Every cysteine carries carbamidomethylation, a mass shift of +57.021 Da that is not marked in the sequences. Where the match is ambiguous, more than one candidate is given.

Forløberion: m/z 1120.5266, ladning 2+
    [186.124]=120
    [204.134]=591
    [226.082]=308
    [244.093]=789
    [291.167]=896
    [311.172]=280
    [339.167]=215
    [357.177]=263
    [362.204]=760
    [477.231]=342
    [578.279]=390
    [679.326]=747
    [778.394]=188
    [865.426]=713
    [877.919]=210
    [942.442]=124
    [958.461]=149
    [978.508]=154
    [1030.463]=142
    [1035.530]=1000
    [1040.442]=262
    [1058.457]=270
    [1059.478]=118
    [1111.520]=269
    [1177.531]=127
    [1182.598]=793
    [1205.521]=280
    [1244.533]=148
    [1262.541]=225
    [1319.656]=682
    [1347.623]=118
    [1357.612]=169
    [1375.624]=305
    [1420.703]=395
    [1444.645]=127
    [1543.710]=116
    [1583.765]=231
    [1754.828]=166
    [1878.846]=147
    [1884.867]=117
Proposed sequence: ENIEGNYTHFGISVTTDASGK (prob. 0.99)
Mods: none
Elemental formula: C96H146N26O36
Monoisotopic mass: 2239.0393 Da
Mass error: -0.3 ppm
Source protein: Allergen V5/Tpx-1 family protein (Fjoh_4541, A5FB75)
Residues: 120-140
Measured neutral mass: 2239.039 Da
Order taken from the database: E1-N2, G5-N6, G20-K21
Peaks accounted for: y2-H2O 186.124, y2 204.134, b2-H2O 226.082, b2 244.093, y3 291.167, b3-H2O 339.167, b3 357.177, y4 362.204, y5 477.231, y6 578.279, y7 679.326, y8 778.394, y9 865.426, y17²⁺ 877.919, y18²⁺ 942.442, y10 978.508, a9 1030.463, y11 1035.530, b9-H2O 1040.442, b9 1058.457, prec-H2O²⁺ 1111.520, a10 1177.531, y12 1182.598, b10 1205.521, b11-H2O 1244.533, b11 1262.541, y13 1319.656, a12 1347.623, b12-H2O 1357.612, b12 1375.624, y14 1420.703, b13-H2O 1444.645, b14-H2O 1543.710, y15 1583.765, y17 1754.828, b17 1878.846

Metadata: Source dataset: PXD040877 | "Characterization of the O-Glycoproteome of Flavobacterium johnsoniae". The biological source of the sample is Flavobacterium johnsoniae UW101. Experimental condition: strain: UW101; extract: SDS-PAGE gel bands, trypsin digest. Digestion protease: trypsin. Acquisition was done on Orbitrap Fusion Lumos.